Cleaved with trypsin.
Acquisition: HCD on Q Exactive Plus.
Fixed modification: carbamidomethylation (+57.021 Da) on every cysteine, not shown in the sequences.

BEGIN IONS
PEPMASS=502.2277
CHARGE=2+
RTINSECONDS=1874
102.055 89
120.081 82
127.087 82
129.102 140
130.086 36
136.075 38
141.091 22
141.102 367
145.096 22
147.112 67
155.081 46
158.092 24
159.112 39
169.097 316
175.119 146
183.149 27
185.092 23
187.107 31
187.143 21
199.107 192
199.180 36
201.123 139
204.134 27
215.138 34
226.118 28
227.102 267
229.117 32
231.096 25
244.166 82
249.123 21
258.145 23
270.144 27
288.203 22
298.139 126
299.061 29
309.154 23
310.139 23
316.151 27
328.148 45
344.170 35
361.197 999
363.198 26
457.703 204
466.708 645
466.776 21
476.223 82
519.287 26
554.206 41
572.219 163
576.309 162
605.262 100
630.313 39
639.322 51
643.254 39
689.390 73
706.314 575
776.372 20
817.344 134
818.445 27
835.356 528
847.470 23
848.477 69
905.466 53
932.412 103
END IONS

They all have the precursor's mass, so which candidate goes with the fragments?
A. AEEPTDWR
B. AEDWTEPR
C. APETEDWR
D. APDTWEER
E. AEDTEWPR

C, peptide APETEDWR. Ion types: b and y; matched: 6 for A, 3 for B, 11 for C, 6 for D and 3 for E.

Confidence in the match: 99%
Explained peaks:
| m/z | ion |
|---|---|
| 175.119 | y(1) |
| 361.197 | y(2) |
| 476.223 | y(3) |
| 605.262 | y(4) |
| 706.314 | y(5) |
| 835.356 | y(6) |
| 932.412 | y(7) |
| 466.708 | y(7)++ |
| 169.097 | b(2) |
| 298.139 | b(3) |
| 643.254 | b(6) |
| 158.092 | y(1)-NH3 |
| 344.170 | y(2)-NH3 |
| 817.344 | y(6)-H2O |
| 457.703 | y(7)-H2O++ |
| 141.102 | a(2) |
| 270.144 | a(3) |
| 199.107 | int PE-CO |
| 227.102 | int PE |
| 231.096 | int ET |
| 310.139 | int PET-H2O |
| 328.148 | int PET |
| 572.219 | int PETED |
| 102.055 | immonium E |